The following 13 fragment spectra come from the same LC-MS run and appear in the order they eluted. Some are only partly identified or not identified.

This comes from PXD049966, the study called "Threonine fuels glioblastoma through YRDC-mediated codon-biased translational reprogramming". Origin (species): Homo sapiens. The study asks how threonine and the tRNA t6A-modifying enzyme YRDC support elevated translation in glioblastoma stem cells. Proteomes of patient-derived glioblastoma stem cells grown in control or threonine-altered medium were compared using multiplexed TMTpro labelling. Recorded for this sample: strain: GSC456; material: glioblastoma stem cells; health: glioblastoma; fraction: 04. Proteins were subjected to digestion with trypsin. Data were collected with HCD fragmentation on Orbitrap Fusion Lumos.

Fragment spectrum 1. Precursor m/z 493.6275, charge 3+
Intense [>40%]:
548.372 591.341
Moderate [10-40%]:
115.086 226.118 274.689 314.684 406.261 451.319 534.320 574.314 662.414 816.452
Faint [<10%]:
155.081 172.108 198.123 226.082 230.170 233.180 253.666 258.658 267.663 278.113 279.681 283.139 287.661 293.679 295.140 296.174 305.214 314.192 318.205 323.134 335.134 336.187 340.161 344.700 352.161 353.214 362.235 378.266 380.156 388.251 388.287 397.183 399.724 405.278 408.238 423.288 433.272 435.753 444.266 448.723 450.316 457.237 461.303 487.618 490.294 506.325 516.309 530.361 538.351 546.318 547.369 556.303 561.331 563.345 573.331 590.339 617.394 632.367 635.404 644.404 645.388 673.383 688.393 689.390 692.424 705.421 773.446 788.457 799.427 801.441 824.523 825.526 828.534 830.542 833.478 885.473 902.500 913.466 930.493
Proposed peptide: [+304.2071]-QQAGPGPSK[+304.2071] selected as M+1 - 90%
Modified residues: a TMTpro tag on the N-terminus and a TMTpro tag on K9
Monoisotopic mass: 1476.8546 Da
Peak labels: [(305.214, "intact tag"), (318.205, "y3++"), (405.278, "a1"), (433.272, "b1"), (451.319, "y1"), (487.618, "parent-NH3+++"), (538.351, "y2"), (561.331, "b2"), (617.394, "y3-H2O"), (632.367, "b3"), (635.404, "y3"), (689.390, "b4"), (692.424, "y4")]

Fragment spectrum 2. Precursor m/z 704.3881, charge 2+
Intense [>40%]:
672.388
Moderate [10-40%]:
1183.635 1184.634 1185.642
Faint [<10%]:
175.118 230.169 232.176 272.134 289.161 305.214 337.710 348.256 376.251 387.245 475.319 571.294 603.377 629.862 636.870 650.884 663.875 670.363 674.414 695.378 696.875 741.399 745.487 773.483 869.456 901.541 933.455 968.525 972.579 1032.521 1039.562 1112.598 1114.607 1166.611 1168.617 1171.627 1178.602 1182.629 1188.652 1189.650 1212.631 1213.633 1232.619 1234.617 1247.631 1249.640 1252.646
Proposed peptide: [+304.2071]-AVQAVQAM[+15.9949]NR - 90%
Modified residues: a TMTpro tag on the N-terminus and oxidation on M8
Monoisotopic mass: 1406.7625 Da
Mass error: -0.6 ppm
Specificity: one end was not made by the enzyme
Peak labels: [(175.118, "y1"), (272.134, "y2-NH3"), (289.161, "y2"), (305.214, "intact tag"), (348.256, "a1"), (376.251, "b1"), (475.319, "b2"), (571.294, "y5-CH4SO"), (603.377, "b3"), (670.363, "y6-CH4SO"), (672.388, "parent-CH4SO++"), (674.414, "b4"), (695.378, "parent-H2O++"), (741.399, "y7-CH4SO"), (745.487, "a5"), (773.483, "b5"), (869.456, "y8-CH4SO"), (901.541, "b6"), (933.455, "y8"), (968.525, "y9-CH4SO"), (972.579, "b7"), (1032.521, "y9")]

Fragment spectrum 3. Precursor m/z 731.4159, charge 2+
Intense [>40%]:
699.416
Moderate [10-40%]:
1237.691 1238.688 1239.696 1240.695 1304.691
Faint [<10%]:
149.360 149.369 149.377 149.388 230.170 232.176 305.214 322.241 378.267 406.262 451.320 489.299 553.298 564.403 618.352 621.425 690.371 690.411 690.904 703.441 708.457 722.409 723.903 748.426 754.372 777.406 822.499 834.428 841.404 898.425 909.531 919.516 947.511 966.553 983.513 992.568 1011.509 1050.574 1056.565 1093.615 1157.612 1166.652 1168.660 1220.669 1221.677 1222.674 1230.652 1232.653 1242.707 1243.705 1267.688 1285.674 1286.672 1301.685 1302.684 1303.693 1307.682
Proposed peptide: [+304.2071]-TM[+15.9949]SNSGIK[+304.2071] - 90%
Modified residues: a TMTpro tag on the N-terminus, oxidation on M2 and a TMTpro tag on K8
Monoisotopic mass: 1460.8154 Da
Mass error: +1.3 ppm
Specificity: one end was not made by the enzyme
Peak labels: [(305.214, "intact tag"), (378.267, "a1"), (406.262, "b1"), (451.320, "y1"), (489.299, "b2-CH4SO"), (553.298, "b2"), (564.403, "y2"), (621.425, "y3"), (690.371, "b4-CH4SO"), (699.416, "parent-CH4SO++"), (708.457, "y4"), (722.409, "parent-H2O++"), (754.372, "b4"), (777.406, "b5-CH4SO"), (822.499, "y5"), (834.428, "b6-CH4SO"), (841.404, "b5"), (898.425, "b6"), (909.531, "y6"), (947.511, "b7-CH4SO"), (983.513, "a7"), (992.568, "y7-CH4SO"), (1011.509, "b7"), (1056.565, "y7")]

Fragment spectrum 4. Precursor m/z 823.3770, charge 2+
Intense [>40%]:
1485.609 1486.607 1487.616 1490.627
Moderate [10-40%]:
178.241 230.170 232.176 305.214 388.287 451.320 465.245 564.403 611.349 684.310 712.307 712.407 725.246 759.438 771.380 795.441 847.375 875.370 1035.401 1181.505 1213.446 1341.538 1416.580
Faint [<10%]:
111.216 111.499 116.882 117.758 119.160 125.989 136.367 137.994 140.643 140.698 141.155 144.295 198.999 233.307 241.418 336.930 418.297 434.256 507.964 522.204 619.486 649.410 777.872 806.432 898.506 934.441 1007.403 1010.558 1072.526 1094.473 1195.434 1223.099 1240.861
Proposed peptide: [+304.2071]-C[+57.0215]SC[+57.0215]YC[+57.0215]C[+57.0215]K[+304.2071] - 99%
Modified residues: a TMTpro tag on the N-terminus, carbamidomethylation on C1, carbamidomethylation on C3, carbamidomethylation on C5, carbamidomethylation on C6 and a TMTpro tag on K7
Monoisotopic mass: 1644.7378 Da
Mass error: +1.0 ppm
Specificity: one end was not made by the enzyme
Peak labels: [(305.214, "intact tag"), (451.320, "y1"), (465.245, "b1"), (611.349, "y2"), (684.310, "a3"), (712.307, "b3"), (771.380, "y3"), (847.375, "a4"), (875.370, "b4"), (934.441, "y4"), (1007.403, "a5"), (1035.401, "b5"), (1094.473, "y5"), (1181.505, "y6"), (1195.434, "b6")]

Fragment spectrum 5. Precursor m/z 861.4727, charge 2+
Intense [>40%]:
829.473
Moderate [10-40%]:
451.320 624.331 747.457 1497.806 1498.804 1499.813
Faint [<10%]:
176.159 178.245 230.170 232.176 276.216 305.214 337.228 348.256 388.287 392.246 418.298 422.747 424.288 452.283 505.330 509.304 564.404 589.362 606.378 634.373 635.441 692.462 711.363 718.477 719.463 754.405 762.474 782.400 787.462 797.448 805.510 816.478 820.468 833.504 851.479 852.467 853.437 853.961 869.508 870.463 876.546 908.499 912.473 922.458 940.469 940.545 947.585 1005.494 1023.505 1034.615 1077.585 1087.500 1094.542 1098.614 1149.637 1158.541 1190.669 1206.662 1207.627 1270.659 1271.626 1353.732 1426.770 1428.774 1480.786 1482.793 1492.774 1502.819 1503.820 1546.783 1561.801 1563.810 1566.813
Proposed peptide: [+304.2071]-FGDSAASM[+15.9949]AIK[+304.2071] - 99%
Modified residues: a TMTpro tag on the N-terminus, oxidation on M8 and a TMTpro tag on K11
Monoisotopic mass: 1720.9315 Da
Mass error: -0.4 ppm
Specificity: one end was not made by the enzyme
Peak labels: [(305.214, "intact tag"), (424.288, "a1"), (451.320, "y1"), (452.283, "b1"), (509.304, "b2"), (564.404, "y2"), (624.331, "b3"), (635.441, "y3"), (711.363, "b4"), (718.477, "y4-CH4SO"), (754.405, "a5"), (782.400, "b5"), (805.510, "y5-CH4SO"), (829.473, "parent-CH4SO++"), (852.467, "parent-H2O++"), (853.437, "b6"), (869.508, "y5"), (876.546, "y6-CH4SO"), (912.473, "a7"), (922.458, "b7-H2O"), (940.469, "b7"), (940.545, "y6"), (947.585, "y7-CH4SO"), (1023.505, "b8-CH4SO"), (1034.615, "y8-CH4SO"), (1087.500, "b8"), (1094.542, "b9-CH4SO"), (1098.614, "y8"), (1149.637, "y9-CH4SO"), (1158.541, "b9"), (1206.662, "y10-CH4SO"), (1207.627, "b10-CH4SO"), (1270.659, "y10"), (1271.626, "b10")]

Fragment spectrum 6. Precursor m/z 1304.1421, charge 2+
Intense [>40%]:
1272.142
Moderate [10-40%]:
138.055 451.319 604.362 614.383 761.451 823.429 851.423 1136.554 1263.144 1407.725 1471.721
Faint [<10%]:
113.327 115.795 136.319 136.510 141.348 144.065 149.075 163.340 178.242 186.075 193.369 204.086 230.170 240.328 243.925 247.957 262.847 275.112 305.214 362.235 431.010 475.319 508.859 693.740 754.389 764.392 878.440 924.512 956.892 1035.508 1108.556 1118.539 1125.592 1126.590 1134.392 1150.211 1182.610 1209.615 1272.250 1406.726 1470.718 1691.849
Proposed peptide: [+304.2071]-GLEC[+57.0215]SPSTPTM[+15.9949]NSYFYK[+304.2071] selected as M+1 - 95%
Modified residues: a TMTpro tag on the N-terminus, carbamidomethylation on C4, oxidation on M11 and a TMTpro tag on K17
Monoisotopic mass: 2605.2690 Da
Peak labels: [(305.214, "intact tag"), (362.235, "b1"), (451.319, "y1"), (475.319, "b2"), (604.362, "b3"), (614.383, "y2"), (761.451, "y3"), (764.392, "b4"), (823.429, "a5"), (851.423, "b5"), (924.512, "y4"), (1035.508, "b7"), (1108.556, "y6-NH3"), (1118.539, "b8-H2O"), (1125.592, "y6"), (1126.590, "y6 isotope"), (1136.554, "b8"), (1406.726, "y9-CH4SO"), (1407.725, "y9-CH4SO isotope"), (1470.718, "y9"), (1471.721, "y9 isotope"), (1691.849, "y12-CH4SO")]

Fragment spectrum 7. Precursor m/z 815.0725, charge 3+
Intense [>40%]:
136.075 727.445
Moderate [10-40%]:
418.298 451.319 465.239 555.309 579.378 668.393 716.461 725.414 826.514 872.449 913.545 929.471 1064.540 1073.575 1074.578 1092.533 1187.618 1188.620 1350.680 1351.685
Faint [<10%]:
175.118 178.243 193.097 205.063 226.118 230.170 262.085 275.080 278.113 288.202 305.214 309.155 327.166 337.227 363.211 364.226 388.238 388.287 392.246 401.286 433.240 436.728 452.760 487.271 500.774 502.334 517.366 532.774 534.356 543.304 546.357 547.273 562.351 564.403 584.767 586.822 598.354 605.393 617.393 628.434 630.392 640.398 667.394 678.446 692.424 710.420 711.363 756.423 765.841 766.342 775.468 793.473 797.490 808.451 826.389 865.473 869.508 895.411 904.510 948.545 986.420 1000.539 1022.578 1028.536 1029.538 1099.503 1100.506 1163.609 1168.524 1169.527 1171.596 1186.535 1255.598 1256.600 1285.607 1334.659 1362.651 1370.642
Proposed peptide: [+304.2071]-SYIGM[+15.9949]GYYNC[+57.0215]SVPQTILR selected as M+1 - 70%; [+304.2071]-SYIGM[+15.9949]GYYN[+0.9840]C[+57.0215]SVPQTILR - 15%
A deamidated peptide is hard to tell from a heavier isotope of the unmodified one.
Peak labels, assuming the first: [(136.075, "immonium Y"), (175.118, "y1"), (205.063, "int. GM[+15.9949]"), (226.118, "int. PQ"), (262.085, "int. GM[+15.9949]G"), (275.080, "int. NC[+57.0215]"), (278.113, "int. YN"), (288.202, "y2"), (305.214, "intact tag"), (309.155, "int. PQT-H2O"), (327.166, "int. PQT"), (364.226, "y6++"), (392.246, "b1"), (401.286, "y3"), (502.334, "y4"), (555.309, "b2"), (630.392, "y5"), (640.398, "a3"), (668.393, "b3"), (710.420, "y6-NH3"), (725.414, "b4"), (727.445, "y6"), (808.451, "b5-CH4SO"), (826.514, "y7"), (865.473, "b6-CH4SO"), (872.449, "b5"), (913.545, "y8"), (929.471, "b6"), (1028.536, "b7-CH4SO"), (1029.538, "b7-CH4SO isotope"), (1064.540, "a7"), (1073.575, "y9"), (1074.578, "y9 isotope"), (1092.533, "b7"), (1187.618, "y10"), (1188.620, "y10 isotope"), (1255.598, "b8"), (1256.600, "b8 isotope"), (1350.680, "y11"), (1351.685, "y11 isotope")]

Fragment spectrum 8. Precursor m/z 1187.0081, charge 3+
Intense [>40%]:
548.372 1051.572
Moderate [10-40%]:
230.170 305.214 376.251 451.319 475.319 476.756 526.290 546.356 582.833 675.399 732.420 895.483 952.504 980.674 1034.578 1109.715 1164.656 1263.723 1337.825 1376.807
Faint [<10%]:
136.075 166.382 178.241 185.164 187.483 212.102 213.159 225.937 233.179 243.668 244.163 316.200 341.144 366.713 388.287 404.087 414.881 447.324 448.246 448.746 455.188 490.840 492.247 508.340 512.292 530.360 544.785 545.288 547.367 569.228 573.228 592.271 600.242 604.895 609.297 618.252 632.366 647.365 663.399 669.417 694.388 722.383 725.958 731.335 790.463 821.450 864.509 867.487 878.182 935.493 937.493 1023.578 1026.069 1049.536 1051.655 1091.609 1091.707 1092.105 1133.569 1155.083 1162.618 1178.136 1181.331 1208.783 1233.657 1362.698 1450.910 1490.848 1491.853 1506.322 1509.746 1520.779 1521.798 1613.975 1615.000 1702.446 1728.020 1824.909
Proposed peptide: [+304.2071]-AVAEGYGVIVLNPNENYIEVEK[+304.2071]PK[+304.2071] selected as M+1 - 99%
Modified residues: a TMTpro tag on the N-terminus, a TMTpro tag on K22 and a TMTpro tag on K24
Monoisotopic mass: 3556.9963 Da
Peak labels: [(136.075, "immonium Y"), (185.164, "int. VI-CO"), (212.102, "int. NP"), (213.159, "int. VI"), (305.214, "intact tag"), (341.144, "int. PNE"), (376.251, "b1"), (447.324, "a2"), (451.319, "y1"), (455.188, "int. NPNE"), (475.319, "b2"), (490.840, "y3++"), (530.360, "y2-H2O"), (546.356, "b3"), (548.372, "y2"), (604.895, "y5++"), (618.252, "int. PNENY"), (669.417, "y6++"), (675.399, "b4"), (725.958, "y7++"), (731.335, "int. PNENYI"), (732.420, "b5"), (790.463, "int. EVEK[+304.2071]"), (864.509, "y9++"), (867.487, "a6"), (895.483, "b6"), (952.504, "b7"), (980.674, "y3"), (1023.578, "a8"), (1026.069, "y12-NH3++"), (1034.578, "y12++"), (1051.572, "b8"), (1091.609, "y13++"), (1091.707, "y4-H2O"), (1092.105, "y13++ isotope"), (1109.715, "y4"), (1164.656, "b9"), (1208.783, "y5"), (1263.723, "b10"), (1337.825, "y6"), (1376.807, "b11"), (1450.910, "y7"), (1490.848, "b12"), (1491.853, "b12 isotope"), (1613.975, "y8"), (1728.020, "y9")]

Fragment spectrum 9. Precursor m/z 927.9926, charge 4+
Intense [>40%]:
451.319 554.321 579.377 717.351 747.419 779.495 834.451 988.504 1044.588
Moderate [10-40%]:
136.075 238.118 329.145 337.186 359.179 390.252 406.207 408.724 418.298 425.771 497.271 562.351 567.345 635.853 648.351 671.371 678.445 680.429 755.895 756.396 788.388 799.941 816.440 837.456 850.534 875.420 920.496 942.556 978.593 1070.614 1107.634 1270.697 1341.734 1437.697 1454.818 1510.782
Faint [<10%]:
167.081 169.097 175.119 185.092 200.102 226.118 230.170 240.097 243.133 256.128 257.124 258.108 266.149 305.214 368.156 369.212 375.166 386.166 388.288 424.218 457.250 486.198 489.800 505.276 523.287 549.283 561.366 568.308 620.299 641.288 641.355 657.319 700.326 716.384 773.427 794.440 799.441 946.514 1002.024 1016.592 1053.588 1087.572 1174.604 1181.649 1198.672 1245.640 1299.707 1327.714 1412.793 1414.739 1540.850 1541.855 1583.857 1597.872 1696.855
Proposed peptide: [+304.2071]-DEVVSPLPSALQGPSGSLSAPPAASVISAPPSSSSR selected as M+2 - 99%
Modified residues: a TMTpro tag on the N-terminus
Monoisotopic mass: 3705.9386 Da
Peak labels: [(175.119, "y1"), (238.118, "int. PSA-H2O"), (256.128, "int. PSA"), (266.149, "int. APP"), (305.214, "intact tag"), (329.145, "int. PSGS"), (337.186, "int. APPA"), (359.179, "y7++"), (369.212, "int. LPSA"), (424.218, "int. PPAAS"), (497.271, "int. PSALQ"), (523.287, "int. PPAASV"), (549.283, "b2"), (620.299, "y6"), (648.351, "b3"), (700.326, "y7-NH3"), (717.351, "y7"), (747.419, "b4"), (755.895, "y16++"), (756.396, "y16++ isotope"), (788.388, "y8"), (816.440, "b5-H2O"), (834.451, "b5"), (875.420, "y9"), (988.504, "y10"), (1016.592, "a7"), (1044.588, "b7"), (1087.572, "y11"), (1174.604, "y12"), (1245.640, "y13"), (1299.707, "b10"), (1412.793, "b11"), (1510.782, "y16"), (1540.850, "b12"), (1541.855, "b12 isotope"), (1597.872, "b13")]

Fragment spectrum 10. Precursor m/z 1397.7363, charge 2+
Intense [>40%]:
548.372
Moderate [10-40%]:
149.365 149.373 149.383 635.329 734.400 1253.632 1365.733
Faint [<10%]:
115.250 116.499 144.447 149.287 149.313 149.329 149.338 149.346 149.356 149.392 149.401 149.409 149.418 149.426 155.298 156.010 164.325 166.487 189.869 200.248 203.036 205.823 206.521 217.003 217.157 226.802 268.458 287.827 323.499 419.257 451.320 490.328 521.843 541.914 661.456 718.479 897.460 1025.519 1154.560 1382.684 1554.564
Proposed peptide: [+304.2071]-NSEVYQEVQAM[+15.9949]FDTLGIPK[+304.2071] selected as M+1 - 99%
Modified residues: a TMTpro tag on the N-terminus, oxidation on M11 and a TMTpro tag on K19
Monoisotopic mass: 2792.4552 Da
Peak labels: [(419.257, "b1"), (451.320, "y1"), (548.372, "y2"), (635.329, "b3"), (661.456, "y3"), (718.479, "y4"), (734.400, "b4"), (897.460, "b5"), (1025.519, "b6"), (1154.560, "b7"), (1253.632, "b8")]

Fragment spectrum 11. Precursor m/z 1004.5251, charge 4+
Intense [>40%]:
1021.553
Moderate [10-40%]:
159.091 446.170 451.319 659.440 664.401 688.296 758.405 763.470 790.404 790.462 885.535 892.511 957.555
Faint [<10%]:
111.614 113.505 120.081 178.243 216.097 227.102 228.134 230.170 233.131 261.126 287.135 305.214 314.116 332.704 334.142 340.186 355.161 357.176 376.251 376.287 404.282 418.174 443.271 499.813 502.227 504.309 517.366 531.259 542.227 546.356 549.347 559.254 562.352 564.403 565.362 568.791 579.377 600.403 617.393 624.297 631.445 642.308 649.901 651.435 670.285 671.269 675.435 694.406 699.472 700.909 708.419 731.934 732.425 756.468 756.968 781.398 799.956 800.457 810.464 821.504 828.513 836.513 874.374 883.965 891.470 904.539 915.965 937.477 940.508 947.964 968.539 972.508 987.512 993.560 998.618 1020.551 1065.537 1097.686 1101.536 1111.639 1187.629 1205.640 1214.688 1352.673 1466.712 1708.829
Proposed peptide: [+304.2071]-ALGIPELVSQSQAVDPEQFSSQDSNIM[+15.9949]LEQK[+304.2071] selected as M+2 - 85%
Modified residues: a TMTpro tag on the N-terminus, oxidation on M27 and a TMTpro tag on K31
Monoisotopic mass: 4012.0596 Da
Peak labels: [(120.081, "immonium F"), (305.214, "intact tag"), (376.251, "b1"), (451.319, "y1"), (546.356, "b3"), (562.352, "y2-NH3"), (579.377, "y2"), (631.445, "a4"), (659.440, "b4"), (708.419, "y3"), (821.504, "y4"), (885.535, "b6"), (904.539, "y5-CH4SO"), (968.539, "y5"), (998.618, "b7"), (1097.686, "b8")]

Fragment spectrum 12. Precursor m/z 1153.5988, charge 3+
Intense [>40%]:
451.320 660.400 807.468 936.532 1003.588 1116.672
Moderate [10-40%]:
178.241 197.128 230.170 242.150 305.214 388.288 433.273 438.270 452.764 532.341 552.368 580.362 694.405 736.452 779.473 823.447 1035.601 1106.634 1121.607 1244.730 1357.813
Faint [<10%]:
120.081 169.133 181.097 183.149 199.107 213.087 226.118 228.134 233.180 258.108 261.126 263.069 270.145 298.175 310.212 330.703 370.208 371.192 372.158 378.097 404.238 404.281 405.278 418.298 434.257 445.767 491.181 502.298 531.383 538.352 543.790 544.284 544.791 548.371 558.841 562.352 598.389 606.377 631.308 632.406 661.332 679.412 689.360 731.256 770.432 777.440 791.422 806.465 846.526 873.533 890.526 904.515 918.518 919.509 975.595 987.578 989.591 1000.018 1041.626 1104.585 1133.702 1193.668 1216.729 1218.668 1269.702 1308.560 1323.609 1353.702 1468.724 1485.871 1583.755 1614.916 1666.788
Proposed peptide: [+304.2071]-QVQFPVIQLQELM[+15.9949]DDC[+57.0215]SAVLENEK[+304.2071] selected as M+1 - 99%
Modified residues: a TMTpro tag on the N-terminus, oxidation on M13, carbamidomethylation on C16 and a TMTpro tag on K24
Monoisotopic mass: 3456.7766 Da
Peak labels: [(120.081, "immonium F"), (169.133, "int. PV-CO"), (197.128, "int. PV"), (228.134, "int. VQ"), (242.150, "int. IQ"), (258.108, "int. QE"), (261.126, "int. LM[+15.9949]"), (263.069, "int. M[+15.9949]D"), (305.214, "intact tag"), (310.212, "int. PVI"), (370.208, "int. QLQ"), (371.192, "int. LQE"), (378.097, "int. M[+15.9949]DD"), (405.278, "a1"), (433.273, "b1"), (438.270, "int. PVIQ"), (451.320, "y1"), (491.181, "int. LM[+15.9949]DD"), (532.341, "b2"), (562.352, "y2-H2O"), (580.362, "y2"), (632.406, "a3"), (660.400, "b3"), (679.412, "int. PVIQLQ"), (694.405, "y3"), (779.473, "a4"), (807.468, "b4"), (823.447, "y4"), (904.515, "b5"), (918.518, "y5-H2O"), (919.509, "y5-NH3"), (936.532, "y5"), (975.595, "a6"), (1003.588, "b6"), (1035.601, "y6"), (1106.634, "y7"), (1116.672, "b7"), (1193.668, "y8"), (1216.729, "a8"), (1244.730, "b8"), (1353.702, "y9"), (1357.813, "b9"), (1468.724, "y10"), (1485.871, "b10"), (1583.755, "y11"), (1614.916, "b11"), (1666.788, "y12-CH4SO")]

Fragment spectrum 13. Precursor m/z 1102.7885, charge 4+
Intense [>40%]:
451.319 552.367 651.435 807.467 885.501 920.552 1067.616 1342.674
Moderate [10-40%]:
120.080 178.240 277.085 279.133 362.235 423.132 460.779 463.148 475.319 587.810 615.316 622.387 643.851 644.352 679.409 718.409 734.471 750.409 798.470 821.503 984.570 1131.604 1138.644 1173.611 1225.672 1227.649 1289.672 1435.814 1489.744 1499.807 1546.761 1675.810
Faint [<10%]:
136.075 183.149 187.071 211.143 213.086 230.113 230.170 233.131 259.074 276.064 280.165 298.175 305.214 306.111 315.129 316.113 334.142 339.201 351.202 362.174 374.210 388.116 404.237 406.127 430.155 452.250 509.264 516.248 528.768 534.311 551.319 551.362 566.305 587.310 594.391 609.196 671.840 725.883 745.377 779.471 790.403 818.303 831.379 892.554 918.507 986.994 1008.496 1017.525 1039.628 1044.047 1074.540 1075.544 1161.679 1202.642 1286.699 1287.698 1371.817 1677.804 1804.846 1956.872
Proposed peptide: [+304.2071]-GLFGQLFC[+57.0215]DFGEEM[+15.9949]ILTDSNGEQPLSAM[+31.9898]VSMVTK[+304.2071] - 55%; [+304.2071]-GLFGQLFC[+57.0215]DFGEEM[+15.9949]ILTDSNGEQPLSAMVSM[+31.9898]VTK[+304.2071] - 30%
Too few site-determining ions to place the modification firmly.
Peak labels, assuming the first: [(120.080, "immonium F"), (183.149, "int. PL-CO"), (187.071, "int. GE"), (211.143, "int. PL"), (259.074, "int. EM[+15.9949]-H2O"), (276.064, "int. C[+57.0215]D"), (277.085, "int. EM[+15.9949]"), (280.165, "int. PLS-H2O"), (298.175, "int. PLS"), (305.214, "intact tag"), (315.129, "int. GEQ"), (316.113, "int. GEE"), (334.142, "int. FGE"), (339.201, "int. QPL"), (362.235, "b1"), (374.210, "int. M[+15.9949]IL"), (388.116, "int. EEM[+15.9949]-H2O"), (406.127, "int. EEM[+15.9949]"), (423.132, "int. FC[+57.0215]D"), (451.319, "y1"), (463.148, "int. GEEM[+15.9949]"), (475.319, "b2"), (552.367, "y2"), (566.305, "y7++"), (594.391, "a3"), (622.387, "b3"), (651.435, "y3"), (679.409, "b4"), (750.409, "y11++"), (779.471, "a5"), (807.467, "b5"), (892.554, "a6"), (920.552, "b6"), (1039.628, "a7"), (1067.616, "b7"), (1131.604, "y7"), (1202.642, "y8"), (1227.649, "b8"), (1289.672, "y9"), (1342.674, "b9"), (1489.744, "b10"), (1499.807, "y11"), (1546.761, "b11"), (1675.810, "b12"), (1804.846, "b13")]